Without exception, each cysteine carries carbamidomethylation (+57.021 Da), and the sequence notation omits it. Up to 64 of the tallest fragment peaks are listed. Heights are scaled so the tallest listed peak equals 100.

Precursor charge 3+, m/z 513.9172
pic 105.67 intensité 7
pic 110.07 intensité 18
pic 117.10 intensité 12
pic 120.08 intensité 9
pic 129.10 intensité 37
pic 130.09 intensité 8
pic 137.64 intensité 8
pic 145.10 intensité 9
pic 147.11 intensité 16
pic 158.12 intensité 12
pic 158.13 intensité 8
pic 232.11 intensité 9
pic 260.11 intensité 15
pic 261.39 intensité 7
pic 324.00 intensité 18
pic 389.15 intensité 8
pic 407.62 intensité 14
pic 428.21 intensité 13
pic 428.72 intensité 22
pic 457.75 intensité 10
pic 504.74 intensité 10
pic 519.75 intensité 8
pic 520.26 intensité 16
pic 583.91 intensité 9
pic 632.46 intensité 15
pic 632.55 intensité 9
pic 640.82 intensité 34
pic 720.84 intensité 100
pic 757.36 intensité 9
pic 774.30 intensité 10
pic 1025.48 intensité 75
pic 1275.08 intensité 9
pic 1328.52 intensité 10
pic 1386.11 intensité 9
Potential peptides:
1) VCEIHFHEINNK [90%]
Modifications: only the fixed ones; Chemical formula: C67H102N20O20S; Theoretical neutral mass: 1538.7300 Da; Error: -0.1 ppm; Bond coverage: 5 of 11; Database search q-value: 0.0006; Neutral mass: 1538.730 Da
Explained peaks: 147.11 -> y1, 519.75 -> y8 2+, 640.82 -> y10 2+, 720.84 -> y11 2+, 260.11 -> b2, 389.15 -> b3, 129.10 -> y1-H2O, 130.09 -> y1-NH3, 232.11 -> a2, 110.07 -> imm H, 120.08 -> imm F

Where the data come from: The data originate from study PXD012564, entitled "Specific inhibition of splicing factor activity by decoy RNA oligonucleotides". The material is from Homo sapiens. Recorded for this sample: strain: HEK293; material: nuclear extract; extract: biotinylated RNA oligonucleotide pull-down. The sample was digested using trypsin. MS used: Q Exactive. Multiply charged fragments may be listed at their singly charged m/z, since the data were charge-deconvoluted.